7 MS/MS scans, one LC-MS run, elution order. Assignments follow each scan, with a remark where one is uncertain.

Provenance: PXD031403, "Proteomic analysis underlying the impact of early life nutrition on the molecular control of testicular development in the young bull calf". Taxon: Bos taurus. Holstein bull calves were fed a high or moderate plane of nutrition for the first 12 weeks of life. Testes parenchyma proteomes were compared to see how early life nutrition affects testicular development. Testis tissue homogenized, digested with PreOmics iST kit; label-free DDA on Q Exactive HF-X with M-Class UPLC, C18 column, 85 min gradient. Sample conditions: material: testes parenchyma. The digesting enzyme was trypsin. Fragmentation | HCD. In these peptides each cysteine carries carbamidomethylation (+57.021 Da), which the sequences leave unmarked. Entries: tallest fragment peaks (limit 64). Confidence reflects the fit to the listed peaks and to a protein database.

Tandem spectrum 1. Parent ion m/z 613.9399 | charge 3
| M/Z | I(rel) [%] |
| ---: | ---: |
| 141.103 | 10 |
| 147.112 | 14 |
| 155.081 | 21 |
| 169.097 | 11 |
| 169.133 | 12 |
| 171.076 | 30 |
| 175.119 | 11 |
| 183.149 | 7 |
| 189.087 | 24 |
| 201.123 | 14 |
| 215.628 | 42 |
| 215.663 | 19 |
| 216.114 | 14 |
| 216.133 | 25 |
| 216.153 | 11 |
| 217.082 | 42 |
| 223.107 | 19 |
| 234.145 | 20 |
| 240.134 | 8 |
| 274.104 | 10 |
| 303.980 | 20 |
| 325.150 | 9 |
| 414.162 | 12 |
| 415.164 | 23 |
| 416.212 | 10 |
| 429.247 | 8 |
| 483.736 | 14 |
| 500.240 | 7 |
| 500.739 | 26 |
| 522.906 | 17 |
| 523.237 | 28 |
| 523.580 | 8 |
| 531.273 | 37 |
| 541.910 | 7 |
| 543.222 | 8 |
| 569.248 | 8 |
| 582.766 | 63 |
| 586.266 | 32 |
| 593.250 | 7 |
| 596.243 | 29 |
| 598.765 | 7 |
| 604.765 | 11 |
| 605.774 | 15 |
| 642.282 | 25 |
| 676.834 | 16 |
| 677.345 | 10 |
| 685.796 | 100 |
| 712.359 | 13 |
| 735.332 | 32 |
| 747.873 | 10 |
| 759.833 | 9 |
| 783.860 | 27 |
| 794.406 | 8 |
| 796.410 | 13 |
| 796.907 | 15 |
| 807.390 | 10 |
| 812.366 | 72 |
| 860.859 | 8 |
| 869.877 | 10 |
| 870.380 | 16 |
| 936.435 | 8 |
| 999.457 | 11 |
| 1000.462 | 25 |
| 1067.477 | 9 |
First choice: TDGPVSSEMESSRNESK
Est. probability: 99%
Theoretical neutral mass: 1838.7952 Da | Neutral mass: 1838.798 Da | Order not fixed by the main ion series: S11-E15
Assigned peaks: 147.112 is y1; 189.087 is a2; 216.133 is y2-H2O; 217.082 is b2; 234.145 is y2; 274.104 is b3; 522.906 is y14^3; 523.237 is y14^3 M+1; 598.765 is y10^2; 642.282 is y11^2; 685.796 is y12^2; 735.332 is y13^2; 783.860 is y14^2; 807.390 is y7; 812.366 is y15^2; 869.877 is y16^2; 870.380 is y16^2 M+1; 936.435 is y8; 1067.477 is y9

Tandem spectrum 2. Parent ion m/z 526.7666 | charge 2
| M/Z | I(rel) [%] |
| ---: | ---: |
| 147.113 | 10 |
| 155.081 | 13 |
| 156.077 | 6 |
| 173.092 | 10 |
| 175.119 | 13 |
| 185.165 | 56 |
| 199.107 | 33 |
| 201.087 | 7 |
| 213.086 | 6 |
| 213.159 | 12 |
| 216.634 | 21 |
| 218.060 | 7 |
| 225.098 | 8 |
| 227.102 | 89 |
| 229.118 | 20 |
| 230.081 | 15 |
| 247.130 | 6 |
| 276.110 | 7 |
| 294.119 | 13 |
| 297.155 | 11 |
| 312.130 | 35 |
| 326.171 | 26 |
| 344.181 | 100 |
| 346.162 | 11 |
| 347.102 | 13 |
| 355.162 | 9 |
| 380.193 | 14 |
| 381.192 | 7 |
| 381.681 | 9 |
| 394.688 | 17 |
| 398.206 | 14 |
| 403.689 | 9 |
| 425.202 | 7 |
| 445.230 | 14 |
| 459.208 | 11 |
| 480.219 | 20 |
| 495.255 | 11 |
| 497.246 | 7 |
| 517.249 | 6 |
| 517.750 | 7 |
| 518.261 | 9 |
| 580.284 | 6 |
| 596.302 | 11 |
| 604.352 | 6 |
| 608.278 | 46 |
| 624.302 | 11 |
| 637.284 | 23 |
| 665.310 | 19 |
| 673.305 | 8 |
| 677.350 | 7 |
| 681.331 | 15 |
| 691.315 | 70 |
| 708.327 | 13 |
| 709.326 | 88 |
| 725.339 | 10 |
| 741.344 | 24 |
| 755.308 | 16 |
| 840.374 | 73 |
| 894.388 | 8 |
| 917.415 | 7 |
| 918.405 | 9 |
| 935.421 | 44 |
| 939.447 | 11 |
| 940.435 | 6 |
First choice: LVDETGQYK
Est. probability: 99%
Theoretical neutral mass: 1051.5186 Da | Neutral mass: 1051.519 Da | Order not fixed by the main ion series: G6-Y8
Assigned peaks: 147.113 is y1; 185.165 is a2; 213.159 is b2; 495.255 is y4; 596.302 is y5; 708.327 is y6-NH3; 725.339 is y6; 840.374 is y7; 939.447 is y8
Apparently also in the isolation window: SSHPAQTPEV [z=2] - 247.130 is y2; 312.130 is b3; 344.181 is y3; 445.230 is y4; 480.219 is b5; 608.278 is b6; 709.326 is b7; 935.421 is b9

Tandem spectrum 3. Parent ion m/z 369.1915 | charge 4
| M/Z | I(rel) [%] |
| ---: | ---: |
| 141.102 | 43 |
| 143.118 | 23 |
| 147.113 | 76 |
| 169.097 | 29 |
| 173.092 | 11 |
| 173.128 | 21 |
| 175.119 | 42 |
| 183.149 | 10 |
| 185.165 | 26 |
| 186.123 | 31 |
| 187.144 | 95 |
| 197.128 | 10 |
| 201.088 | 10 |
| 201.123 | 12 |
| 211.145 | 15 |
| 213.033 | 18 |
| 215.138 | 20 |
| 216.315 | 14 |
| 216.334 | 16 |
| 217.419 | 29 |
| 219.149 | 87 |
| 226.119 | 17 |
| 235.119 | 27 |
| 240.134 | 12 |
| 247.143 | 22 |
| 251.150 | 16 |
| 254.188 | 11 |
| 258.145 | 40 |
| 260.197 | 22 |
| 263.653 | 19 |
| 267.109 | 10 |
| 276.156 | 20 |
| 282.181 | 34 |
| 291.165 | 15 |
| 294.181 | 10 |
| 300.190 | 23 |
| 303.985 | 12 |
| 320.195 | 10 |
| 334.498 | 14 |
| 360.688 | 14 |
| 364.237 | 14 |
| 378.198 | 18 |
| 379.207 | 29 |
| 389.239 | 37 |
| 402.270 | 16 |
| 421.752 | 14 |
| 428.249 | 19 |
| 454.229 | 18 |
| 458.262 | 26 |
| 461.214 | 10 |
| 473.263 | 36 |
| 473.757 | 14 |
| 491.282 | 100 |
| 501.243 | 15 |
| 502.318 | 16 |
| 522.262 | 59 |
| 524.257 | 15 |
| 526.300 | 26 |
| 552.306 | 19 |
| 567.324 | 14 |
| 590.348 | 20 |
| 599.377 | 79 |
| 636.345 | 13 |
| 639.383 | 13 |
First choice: LVNTSGFNM[+15.9949]SFLK
Est. probability: 60%
Neutral mass: 1472.737 Da
Assigned peaks: 147.113 is y1; 185.165 is a2; 260.197 is y2; 378.198 is y6^2; 428.249 is b4

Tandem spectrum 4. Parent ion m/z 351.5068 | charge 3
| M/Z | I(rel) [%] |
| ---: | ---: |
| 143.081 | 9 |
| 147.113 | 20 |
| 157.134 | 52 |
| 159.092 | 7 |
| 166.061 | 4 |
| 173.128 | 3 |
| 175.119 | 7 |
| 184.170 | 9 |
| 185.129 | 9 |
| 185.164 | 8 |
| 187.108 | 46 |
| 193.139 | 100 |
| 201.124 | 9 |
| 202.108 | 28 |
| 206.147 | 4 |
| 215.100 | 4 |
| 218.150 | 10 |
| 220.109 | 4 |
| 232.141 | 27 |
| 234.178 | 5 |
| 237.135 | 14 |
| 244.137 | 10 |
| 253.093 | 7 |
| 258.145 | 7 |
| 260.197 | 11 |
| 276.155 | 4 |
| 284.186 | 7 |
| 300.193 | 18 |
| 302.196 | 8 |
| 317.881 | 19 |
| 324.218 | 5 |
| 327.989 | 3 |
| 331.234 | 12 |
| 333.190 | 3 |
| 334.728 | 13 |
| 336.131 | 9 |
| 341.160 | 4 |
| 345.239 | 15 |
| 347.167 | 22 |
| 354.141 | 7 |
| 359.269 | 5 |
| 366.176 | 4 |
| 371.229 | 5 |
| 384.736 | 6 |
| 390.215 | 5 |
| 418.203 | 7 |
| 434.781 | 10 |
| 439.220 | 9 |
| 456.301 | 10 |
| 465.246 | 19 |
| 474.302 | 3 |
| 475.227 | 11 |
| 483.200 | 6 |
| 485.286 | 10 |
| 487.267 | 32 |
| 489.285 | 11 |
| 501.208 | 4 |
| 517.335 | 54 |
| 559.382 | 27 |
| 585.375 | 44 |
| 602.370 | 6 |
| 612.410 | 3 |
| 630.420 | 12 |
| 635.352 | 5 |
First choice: DHTFLYEK
Est. probability: 90%
Theoretical neutral mass: 1051.4975 Da | Neutral mass: 1051.499 Da | Order not fixed by the main ion series: D1-H2
Assigned peaks: 147.113 is y1; 220.109 is y3^2; 253.093 is b2; 258.145 is y2-H2O; 276.155 is y2; 336.131 is b3-H2O; 354.141 is b3; 439.220 is y3; 483.200 is b4-H2O; 501.208 is b4
Apparently also in the isolation window: VHIDIGADGR [z=3] - 175.119 is y1; 232.141 is y2; 237.135 is b2; 347.167 is y3; 418.203 is y4; 465.246 is b4; 475.227 is y5; 635.352 is b6

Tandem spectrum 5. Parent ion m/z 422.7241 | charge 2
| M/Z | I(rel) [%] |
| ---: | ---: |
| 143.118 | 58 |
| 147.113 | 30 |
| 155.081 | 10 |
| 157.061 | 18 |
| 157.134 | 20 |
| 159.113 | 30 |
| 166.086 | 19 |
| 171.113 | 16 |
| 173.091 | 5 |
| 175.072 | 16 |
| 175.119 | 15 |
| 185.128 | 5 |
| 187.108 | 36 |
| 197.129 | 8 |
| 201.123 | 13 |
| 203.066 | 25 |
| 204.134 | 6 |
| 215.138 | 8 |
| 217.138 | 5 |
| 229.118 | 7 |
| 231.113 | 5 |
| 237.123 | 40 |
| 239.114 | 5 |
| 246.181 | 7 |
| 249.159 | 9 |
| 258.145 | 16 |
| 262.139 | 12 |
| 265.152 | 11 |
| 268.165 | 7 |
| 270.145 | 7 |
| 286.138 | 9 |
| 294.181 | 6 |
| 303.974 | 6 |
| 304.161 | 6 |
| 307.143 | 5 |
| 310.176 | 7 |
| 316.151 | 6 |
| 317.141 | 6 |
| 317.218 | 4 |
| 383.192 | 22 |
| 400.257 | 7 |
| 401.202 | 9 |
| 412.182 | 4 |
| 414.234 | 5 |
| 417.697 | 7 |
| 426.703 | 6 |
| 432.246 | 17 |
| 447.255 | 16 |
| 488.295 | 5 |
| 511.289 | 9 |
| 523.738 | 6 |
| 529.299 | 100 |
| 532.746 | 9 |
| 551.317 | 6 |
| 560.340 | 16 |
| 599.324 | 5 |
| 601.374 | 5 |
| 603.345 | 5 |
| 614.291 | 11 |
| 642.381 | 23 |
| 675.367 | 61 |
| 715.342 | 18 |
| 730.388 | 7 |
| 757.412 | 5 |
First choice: SDLPGLDK
Est. probability: 99%
Theoretical neutral mass: 843.4338 Da | Neutral mass: 843.434 Da | Order not fixed by the main ion series: G5-L6
Assigned peaks: 147.113 is y1; 175.072 is a2; 203.066 is b2; 262.139 is y2; 265.152 is y5^2; 268.165 is int LPG; 316.151 is b3; 383.192 is int DLPG; 414.234 is y4-H2O; 432.246 is y4; 511.289 is y5-H2O; 529.299 is y5; 642.381 is y6; 757.412 is y7
Apparently also in the isolation window: GLDISNVK [z=2] - 171.113 is b2; 246.181 is y2; 286.138 is b3; 447.255 is y4; 560.340 is y5; 675.367 is y6

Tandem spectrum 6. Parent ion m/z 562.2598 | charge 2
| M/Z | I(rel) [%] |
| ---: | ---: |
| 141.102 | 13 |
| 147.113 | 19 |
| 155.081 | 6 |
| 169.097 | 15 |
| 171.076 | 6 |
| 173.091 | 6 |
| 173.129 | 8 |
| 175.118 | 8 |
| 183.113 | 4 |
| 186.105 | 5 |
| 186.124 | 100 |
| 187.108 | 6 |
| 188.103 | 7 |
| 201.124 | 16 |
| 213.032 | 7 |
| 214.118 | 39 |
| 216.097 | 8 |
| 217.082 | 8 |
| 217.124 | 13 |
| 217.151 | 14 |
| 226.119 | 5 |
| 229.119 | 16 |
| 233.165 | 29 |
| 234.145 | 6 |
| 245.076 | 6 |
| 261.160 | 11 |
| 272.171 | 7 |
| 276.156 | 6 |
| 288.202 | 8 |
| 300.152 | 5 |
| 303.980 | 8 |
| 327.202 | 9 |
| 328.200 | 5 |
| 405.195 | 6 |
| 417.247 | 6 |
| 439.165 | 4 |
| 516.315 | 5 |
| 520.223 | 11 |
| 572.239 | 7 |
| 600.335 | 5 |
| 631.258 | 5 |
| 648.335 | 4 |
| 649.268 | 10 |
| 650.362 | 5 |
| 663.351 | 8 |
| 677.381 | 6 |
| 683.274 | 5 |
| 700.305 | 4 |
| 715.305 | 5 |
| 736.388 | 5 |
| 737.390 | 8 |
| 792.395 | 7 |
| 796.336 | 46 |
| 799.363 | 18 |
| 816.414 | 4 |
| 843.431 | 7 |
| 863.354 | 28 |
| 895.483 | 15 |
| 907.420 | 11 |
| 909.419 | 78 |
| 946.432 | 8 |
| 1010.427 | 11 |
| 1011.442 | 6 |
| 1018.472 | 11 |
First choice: IFYQM[+15.9949]YDK
Est. probability: 90%
Theoretical neutral mass: 1122.5056 Da | Neutral mass: 1122.505 Da | Order not fixed by the main ion series: Y3-Q4, M5-D7
Assigned peaks: 147.113 is y1; 233.165 is a2; 261.160 is b2; 572.239 is y4; 683.274 is y5-NH3; 799.363 is y6-CH4SO; 863.354 is y6; 946.432 is y7-CH4SO; 1010.427 is y7

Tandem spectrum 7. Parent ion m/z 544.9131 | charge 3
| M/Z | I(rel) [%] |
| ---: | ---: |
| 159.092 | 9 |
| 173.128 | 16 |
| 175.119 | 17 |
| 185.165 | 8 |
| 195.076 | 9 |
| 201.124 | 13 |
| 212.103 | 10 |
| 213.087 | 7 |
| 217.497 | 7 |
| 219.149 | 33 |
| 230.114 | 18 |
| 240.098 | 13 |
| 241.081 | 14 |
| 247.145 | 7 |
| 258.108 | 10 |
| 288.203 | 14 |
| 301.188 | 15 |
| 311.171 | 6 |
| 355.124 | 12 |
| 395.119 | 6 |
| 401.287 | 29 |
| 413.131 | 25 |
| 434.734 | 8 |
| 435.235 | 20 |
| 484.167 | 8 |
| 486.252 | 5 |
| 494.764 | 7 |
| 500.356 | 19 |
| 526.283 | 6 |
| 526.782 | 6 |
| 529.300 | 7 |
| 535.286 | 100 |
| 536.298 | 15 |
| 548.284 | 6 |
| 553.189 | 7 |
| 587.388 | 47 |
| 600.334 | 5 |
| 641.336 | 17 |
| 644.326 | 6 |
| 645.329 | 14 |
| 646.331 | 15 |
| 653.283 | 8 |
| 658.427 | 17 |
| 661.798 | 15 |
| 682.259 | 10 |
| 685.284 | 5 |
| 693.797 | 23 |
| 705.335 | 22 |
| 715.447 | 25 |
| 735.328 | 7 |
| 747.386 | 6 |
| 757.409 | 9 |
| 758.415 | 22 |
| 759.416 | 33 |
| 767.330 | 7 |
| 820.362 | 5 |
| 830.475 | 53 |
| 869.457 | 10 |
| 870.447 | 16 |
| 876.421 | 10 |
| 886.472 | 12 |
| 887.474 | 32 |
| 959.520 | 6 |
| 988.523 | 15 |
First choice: VFWENHDPTQGM[+15.9949]R
Est. probability: 90%
Theoretical neutral mass: 1631.7151 Da | Neutral mass: 1631.717 Da | Order not fixed by the main ion series: W3-H6, P8-M12
Assigned peaks: 159.092 is imm. W; 175.119 is y1; 219.149 is a2; 247.145 is b2; 641.336 is y6-CH4SO; 661.798 is y11-CH4SO^2; 685.284 is y11-NH3^2; 693.797 is y11^2; 705.335 is y6; 735.328 is y12-CH4SO^2; 767.330 is y12^2; 820.362 is y7